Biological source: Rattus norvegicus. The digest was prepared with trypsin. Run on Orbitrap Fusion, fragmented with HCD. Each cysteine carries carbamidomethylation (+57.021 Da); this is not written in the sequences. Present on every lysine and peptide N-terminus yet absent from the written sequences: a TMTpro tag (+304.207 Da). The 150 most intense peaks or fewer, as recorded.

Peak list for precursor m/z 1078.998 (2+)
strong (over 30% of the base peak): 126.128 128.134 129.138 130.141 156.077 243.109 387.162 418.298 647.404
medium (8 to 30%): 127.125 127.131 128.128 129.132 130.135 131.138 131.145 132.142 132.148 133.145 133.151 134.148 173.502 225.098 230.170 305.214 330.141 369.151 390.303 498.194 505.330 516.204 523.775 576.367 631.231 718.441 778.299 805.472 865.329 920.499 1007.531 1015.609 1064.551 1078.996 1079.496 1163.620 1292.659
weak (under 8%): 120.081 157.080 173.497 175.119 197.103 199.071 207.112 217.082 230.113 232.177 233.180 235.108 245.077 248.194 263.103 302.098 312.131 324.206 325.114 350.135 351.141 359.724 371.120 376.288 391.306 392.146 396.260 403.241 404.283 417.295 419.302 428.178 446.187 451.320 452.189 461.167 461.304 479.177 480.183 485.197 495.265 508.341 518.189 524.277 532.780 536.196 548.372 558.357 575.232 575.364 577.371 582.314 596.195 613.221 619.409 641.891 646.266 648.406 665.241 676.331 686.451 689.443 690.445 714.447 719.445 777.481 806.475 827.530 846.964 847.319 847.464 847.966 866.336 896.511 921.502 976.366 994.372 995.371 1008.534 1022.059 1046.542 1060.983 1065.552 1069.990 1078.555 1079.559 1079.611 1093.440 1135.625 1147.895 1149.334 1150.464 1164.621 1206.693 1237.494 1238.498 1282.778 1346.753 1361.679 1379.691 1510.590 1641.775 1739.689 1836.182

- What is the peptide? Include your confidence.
  ISAAASDSGVESFDEGSSH
ID confidence: 0.99

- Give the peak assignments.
  y1 at 156.077, y2 at 243.109, y3 at 330.141, y4 at 387.162, y5 at 516.204, y6 at 631.231, y7 at 778.299, y8 at 865.329, y9 at 994.372, y10 at 1093.440, y11 at 1150.464, y12 at 1237.494, y15 at 1510.590, y18 at 1739.689, b1 at 418.298, b2 at 505.330, b3 at 576.367, b4 at 647.404, b5 at 718.441, b6 at 805.472, b7 at 920.499, b8 at 1007.531, b9 at 1064.551, b10 at 1163.620, b11 at 1292.659, b12 at 1379.691, b14 at 1641.775, y2-H2O at 225.098, y3-H2O at 312.131, y4-H2O at 369.151, y5-H2O at 498.194, y6-H2O at 613.221, y8-H2O at 847.319, y9-H2O at 976.366, b3-H2O at 558.357, b9-H2O at 1046.542, b12-H2O at 1361.679, a1 at 390.303, a3 at 548.372, a4 at 619.409, a5 at 690.445, a6 at 777.481, a10 at 1135.625, precursor-H2O 2+ at 1069.990, precursor 2+ at 1078.996, internal ES-H2O at 199.071, internal SF-CO at 207.112, internal ES at 217.082, internal SAA at 230.113, internal SF at 235.108, internal DE at 245.077, internal FD at 263.103, internal DEG at 302.098, internal SFD at 350.135, internal FDE at 392.146, internal ESFD at 479.177, immonium F at 120.081, tag ion at 305.214, tag reporter at 126.128, tag reporter at 127.125, tag reporter at 127.131, tag reporter at 128.128, tag reporter at 128.134, tag reporter at 129.132, tag reporter at 129.138, tag reporter at 130.135, tag reporter at 130.141, tag reporter at 131.138, tag reporter at 131.145, tag reporter at 132.142, tag reporter at 132.148, tag reporter at 133.145, tag reporter at 133.151, tag reporter at 134.148, y1 13C at 157.080, a1 13C at 391.306, b1 13C at 419.302, b3 13C at 577.371, b4 13C at 648.406, b5 13C at 719.445, b6 13C at 806.475, y8 13C at 866.336, b7 13C at 921.502, y9 13C at 995.371, b8 13C at 1008.534, b9 13C at 1065.552, precursor 2+ 13C at 1079.496, b10 13C at 1164.621, y12 13C at 1238.498

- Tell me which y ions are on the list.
  y1, y2, y3, y4, y5, y6, y7, y8, y9, y10, y11, y12, y15 and y18.

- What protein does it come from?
  Epidermal growth factor receptor kinase substrate 8 (Eps8, F1M3L7), residues 804 to 822 (other genes whose proteins hold it: 1).

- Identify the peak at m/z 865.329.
  At m/z 865.329: y8, corresponding to the last 8 residues (SFDEGSSH), charge 1+.